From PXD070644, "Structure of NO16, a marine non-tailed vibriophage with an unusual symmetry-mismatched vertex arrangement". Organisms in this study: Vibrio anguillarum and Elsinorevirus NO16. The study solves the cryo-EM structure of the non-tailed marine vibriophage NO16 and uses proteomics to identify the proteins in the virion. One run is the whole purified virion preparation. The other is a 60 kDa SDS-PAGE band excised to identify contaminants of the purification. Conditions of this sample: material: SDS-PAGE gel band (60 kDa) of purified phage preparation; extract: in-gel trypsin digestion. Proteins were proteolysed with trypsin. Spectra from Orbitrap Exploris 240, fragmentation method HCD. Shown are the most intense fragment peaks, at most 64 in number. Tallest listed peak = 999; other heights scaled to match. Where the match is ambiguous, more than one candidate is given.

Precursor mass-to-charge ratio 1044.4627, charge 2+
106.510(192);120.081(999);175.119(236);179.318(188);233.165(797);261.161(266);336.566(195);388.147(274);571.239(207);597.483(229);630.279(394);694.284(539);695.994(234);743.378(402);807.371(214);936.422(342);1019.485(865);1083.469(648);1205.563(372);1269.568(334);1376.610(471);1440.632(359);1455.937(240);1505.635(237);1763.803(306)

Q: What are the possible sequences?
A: FISGNEGNWFEIEM(ox)NER
Confidence: very high

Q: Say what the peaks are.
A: immonium F (120.081); y1 (175.119); a2 (233.165); b2 (261.161); internal SGNE (388.147); y5 (694.284); y6-CH4SO (743.378); y6 (807.371); y7 (936.422); y8-CH4SO (1019.485); y8 (1083.469); y9-CH4SO (1205.563); y9 (1269.568); y11 (1440.632)

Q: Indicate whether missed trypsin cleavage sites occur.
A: None.